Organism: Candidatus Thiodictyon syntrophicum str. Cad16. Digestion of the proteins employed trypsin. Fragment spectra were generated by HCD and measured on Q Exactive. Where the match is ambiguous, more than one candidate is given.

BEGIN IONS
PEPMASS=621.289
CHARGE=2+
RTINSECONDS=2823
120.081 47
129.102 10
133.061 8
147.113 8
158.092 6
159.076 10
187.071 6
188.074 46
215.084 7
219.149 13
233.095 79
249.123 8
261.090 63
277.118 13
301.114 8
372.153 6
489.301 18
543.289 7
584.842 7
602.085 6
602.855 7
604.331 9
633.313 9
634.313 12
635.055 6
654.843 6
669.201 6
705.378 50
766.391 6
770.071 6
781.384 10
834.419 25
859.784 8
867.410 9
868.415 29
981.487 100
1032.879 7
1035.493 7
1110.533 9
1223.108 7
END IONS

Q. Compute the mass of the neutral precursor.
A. 1240.563 Da, found by subtracting 1.00728 from the m/z and multiplying the difference by 2.

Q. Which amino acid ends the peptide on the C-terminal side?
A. Lysine, i.e. K.

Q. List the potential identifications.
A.
1. MEFETDSAALK: high, 99%

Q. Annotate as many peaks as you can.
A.
y1 147.113
y5 489.301
y6 604.331
y7 705.378
y8 834.419
y9 981.487
y10 1110.533
b2 261.090
y1-H2O 129.102
a2 233.095
internal SA 159.076
internal EF-CO 249.123
internal EF 277.118
imm F 120.081

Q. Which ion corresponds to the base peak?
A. m/z 981.487 is y9: the last 9 residues (FETDSAALK), charge 1+.

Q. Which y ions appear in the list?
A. y1, y5, y6, y7, y8, y9 and y10.

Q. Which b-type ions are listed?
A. b2.